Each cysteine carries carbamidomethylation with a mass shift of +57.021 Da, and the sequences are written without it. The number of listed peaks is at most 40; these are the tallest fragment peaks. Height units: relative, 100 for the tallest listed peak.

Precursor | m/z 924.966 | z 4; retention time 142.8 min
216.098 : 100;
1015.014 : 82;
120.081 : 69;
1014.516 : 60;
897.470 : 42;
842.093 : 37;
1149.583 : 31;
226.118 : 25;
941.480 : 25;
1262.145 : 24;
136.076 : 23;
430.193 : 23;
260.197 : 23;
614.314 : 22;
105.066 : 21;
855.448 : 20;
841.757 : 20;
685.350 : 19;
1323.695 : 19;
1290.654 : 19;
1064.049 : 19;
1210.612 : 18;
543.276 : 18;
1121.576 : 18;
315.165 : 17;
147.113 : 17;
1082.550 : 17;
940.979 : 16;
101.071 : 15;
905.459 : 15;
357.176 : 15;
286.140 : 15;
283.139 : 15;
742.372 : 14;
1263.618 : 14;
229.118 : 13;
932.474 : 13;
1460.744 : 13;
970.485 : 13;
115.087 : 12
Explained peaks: y1 +K at 147.113; y2 +I at 260.197; y7 at 897.470; y9 +NA at 1082.550; y10 +Q at 1210.612; y11 +L at 1323.695; y12 +H at 1460.744; y15 2+ +TFT at 905.459; y16 2+ +A at 940.979; y17 2+ +F at 1014.516; y18 2+ +V at 1064.049; y20 2+ +GN at 1149.583; y22 2+ +PQ at 1262.145; y22 3+ at 841.757; y23 2+ +G at 1290.654; b2 +SQ at 216.098; b3 +V at 315.165; b4 +D at 430.193; b5 +L at 543.276; b6 +A at 614.314; b7 +A at 685.350; b8 +G at 742.372; b9 +L at 855.448; b10 +D at 970.485; y16-NH3 2+ at 932.474; int. PQ at 226.118; int. DL at 229.118; int. GPQ at 283.139; int. GLD at 286.140; int. AGLD at 357.176; imm. Q at 101.071; imm. F at 120.081; imm. Y at 136.076; y22 3+ isotope at 842.093; y16 2+ isotope at 941.480; y17 2+ isotope at 1015.014
Putative peptide: SQVDLAAGLDFGPQGNVFATFTHLQNAPFTYEIK (99%)
Calculated monoisotopic mass: 3695.8260 Da; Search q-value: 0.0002

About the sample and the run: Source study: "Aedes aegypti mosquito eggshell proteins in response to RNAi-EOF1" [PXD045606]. Sample organism: Aedes aegypti aegypti. Conditions of this sample: material: eggshell from mature ovarian follicles; extract: 6 M guanidine hydrochloride extraction, gel band; time: 4 days after blood meal. Cleaved with trypsin. The experiment used Q Exactive Plus as its mass spectrometer.